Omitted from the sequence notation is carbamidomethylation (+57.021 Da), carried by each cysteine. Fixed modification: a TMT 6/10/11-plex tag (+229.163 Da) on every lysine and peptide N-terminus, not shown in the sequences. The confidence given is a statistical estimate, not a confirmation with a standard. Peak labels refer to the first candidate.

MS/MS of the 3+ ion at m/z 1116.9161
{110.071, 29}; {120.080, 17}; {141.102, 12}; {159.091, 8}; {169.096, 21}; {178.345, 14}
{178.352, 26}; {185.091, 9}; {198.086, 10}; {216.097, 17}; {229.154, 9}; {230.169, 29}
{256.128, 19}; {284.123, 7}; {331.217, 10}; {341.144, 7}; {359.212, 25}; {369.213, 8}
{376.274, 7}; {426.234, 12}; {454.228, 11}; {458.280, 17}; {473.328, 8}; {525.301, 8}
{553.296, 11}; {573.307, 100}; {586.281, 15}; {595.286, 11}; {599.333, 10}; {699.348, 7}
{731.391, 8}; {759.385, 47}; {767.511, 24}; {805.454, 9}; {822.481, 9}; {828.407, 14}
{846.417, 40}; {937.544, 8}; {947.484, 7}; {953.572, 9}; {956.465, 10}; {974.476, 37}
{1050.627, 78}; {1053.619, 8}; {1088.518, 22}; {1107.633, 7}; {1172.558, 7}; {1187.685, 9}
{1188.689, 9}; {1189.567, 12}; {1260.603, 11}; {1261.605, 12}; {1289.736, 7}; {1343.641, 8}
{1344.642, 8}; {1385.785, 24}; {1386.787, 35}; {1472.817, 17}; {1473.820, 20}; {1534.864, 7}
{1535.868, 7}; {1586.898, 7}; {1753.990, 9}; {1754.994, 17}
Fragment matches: 229.154 (y2 +PL); 767.511 (y7); 953.572 (y9 +GE); 1050.627 (y10 +P); 1187.685 (y11 +H); 1385.785 (y13 +PT); 1472.817 (y14 +S); 1753.990 (y17 +PAI); 359.212 (b1 +E); 458.280 (b2 +V); 573.307 (b3 +D); 759.385 (b4 +W); 846.417 (b5 +S); 974.476 (b6 +Q); 1088.518 (b7 +N); 1189.567 (b8 +T); 1260.603 (b9 +A); 828.407 (b5-H2O); 956.465 (b6-H2O); 1343.641 (b10-H2O); 331.217 (a1); 731.391 (a4); 141.102 (int(PA-CO)); 169.096 (int(PA)); 185.091 (int(SP)); 198.086 (int(SQ-H2O)); 216.097 (int(SQ)); 256.128 (int(SPA)); 284.123 (int(PGE)); 341.144 (int(PGEG)); 369.213 (int(SPAI)); 454.228 (int(PGEGL)); 553.296 (int(PGEGLV)); 110.071 (H immonium); 120.080 (F immonium); 159.091 (W immonium); 230.169 (cleaved tag); 1188.689 (y11 isotope); 1261.605 (b9 isotope); 1344.642 (b10-H2O isotope); 1386.787 (y13 isotope); 1473.820 (y14 isotope); 1754.994 (y17 isotope)
Matches: {"EVDWSQNTATFSPAISPTHPGEGLVLRPL": "99%"}
PTMs: only the fixed ones
Theoretical neutral mass: 3347.7353 Da
Share of listed intensity explained: 81%
Source protein: Glucosamine 6-phosphate N-acetyltransferase (GNPNAT1, Q96EK6)
Organism: Homo sapiens
Neutral mass: 3347.726 Da
Order not shown by the fragments: T10-S12, P13-I15, P17-T18, G21-E22, G23-R27, P28-L29

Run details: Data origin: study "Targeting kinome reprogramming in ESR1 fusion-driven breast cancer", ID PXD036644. The study's record names Homo sapiens and Mus musculus. The study profiles proteome, phosphoproteome and enriched kinome of estrogen receptor-positive breast cancer patient-derived xenograft tumors, including ESR1 fusion-driven models, to find kinase reprogramming that could be targeted. Tumors were compared in multiplexed TMT experiments with deep fractionation and by targeted kinobead assays. The sample: material: patient-derived xenograft tumor; clinical group: ER-positive breast cancer; fraction: 04. The proteins were cleaved with trypsin. Fragmentation: HCD; instrument: LTQ Orbitrap.